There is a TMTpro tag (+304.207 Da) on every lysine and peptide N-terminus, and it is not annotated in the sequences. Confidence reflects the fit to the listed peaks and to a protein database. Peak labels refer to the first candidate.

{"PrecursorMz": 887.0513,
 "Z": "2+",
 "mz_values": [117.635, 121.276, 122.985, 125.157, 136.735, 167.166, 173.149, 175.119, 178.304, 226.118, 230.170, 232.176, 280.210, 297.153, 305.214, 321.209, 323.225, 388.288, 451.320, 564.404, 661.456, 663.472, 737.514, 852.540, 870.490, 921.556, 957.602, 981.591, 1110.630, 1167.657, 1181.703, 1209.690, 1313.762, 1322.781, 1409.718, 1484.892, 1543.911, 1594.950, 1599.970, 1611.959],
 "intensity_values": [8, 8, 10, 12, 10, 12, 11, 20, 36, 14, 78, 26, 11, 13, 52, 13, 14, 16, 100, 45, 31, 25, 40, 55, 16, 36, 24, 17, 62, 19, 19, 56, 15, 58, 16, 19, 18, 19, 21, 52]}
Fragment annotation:
451.320	y1
564.404	y2
663.472	y3
921.556	y5
737.514	b1
852.540	b2
981.591	b3
1110.630	b4
1209.690	b5
1322.781	b6
1181.703	a5
305.214	tag ion
Assignment: KDEEVLK
How sure: 0.99
Mods: only the fixed ones | Molecular formula: C61[13C]21H140N12[15N]6O23 | Theoretical neutral mass: 1772.0865 Da | Precursor error: +0.9 ppm | Bonds covered: 6 of 6 | Species: Mus musculus | Order not fixed by the main ion series: none

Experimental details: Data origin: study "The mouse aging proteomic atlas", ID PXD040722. The material is from Mus musculus. The sample: strain: C57BL/6J; genotype: wild type; mixed in run: ages 6, 15, 24 and 30 months. enzyme=trypsin. The mass spectrometer was Orbitrap Fusion Lumos.